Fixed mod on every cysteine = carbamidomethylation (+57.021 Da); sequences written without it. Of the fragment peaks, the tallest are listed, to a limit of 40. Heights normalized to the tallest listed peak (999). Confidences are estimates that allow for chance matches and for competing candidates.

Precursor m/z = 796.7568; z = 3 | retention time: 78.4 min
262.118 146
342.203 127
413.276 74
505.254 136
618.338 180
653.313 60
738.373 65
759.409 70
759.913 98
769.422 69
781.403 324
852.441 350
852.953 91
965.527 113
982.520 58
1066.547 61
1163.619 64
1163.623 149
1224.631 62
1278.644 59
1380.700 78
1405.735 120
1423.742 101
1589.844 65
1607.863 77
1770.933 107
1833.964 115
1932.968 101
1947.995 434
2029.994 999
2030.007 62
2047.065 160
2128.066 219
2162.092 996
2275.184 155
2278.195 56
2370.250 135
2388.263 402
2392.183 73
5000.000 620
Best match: LLDVNEANLKDPTLAYIQAMR (very strong, 99%)
Mods: none
Share of listed intensity explained: 60%
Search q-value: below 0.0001
Measured neutral mass: 2387.249 Da
Matched peaks:
342.203 → b3
505.254 → y4
618.338 → y5
738.373 → b7-NH3
759.913 → b14-H2O++
781.403 → y6
852.441 → y7
852.953 → y15++
965.527 → y8
982.520 → b9
1163.623 → y10
1278.644 → y11
1405.735 → b13-H2O
1423.742 → b13
1589.844 → b15-H2O
1607.863 → b15
1770.933 → b16
1833.964 → y16
1947.995 → y17
2047.065 → y18
2162.092 → y19
2275.184 → y20
2388.263 → precursor

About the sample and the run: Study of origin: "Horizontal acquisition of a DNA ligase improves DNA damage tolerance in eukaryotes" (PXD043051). Organism(s): Adineta vaga. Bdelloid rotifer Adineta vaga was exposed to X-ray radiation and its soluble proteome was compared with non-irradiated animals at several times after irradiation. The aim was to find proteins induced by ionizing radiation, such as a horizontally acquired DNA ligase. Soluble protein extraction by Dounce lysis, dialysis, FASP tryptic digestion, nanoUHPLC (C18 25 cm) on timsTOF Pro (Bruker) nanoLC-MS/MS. The sample: material: whole animal soluble protein extract. Enzyme: trypsin. Note that the instrument was timsTOF Pro.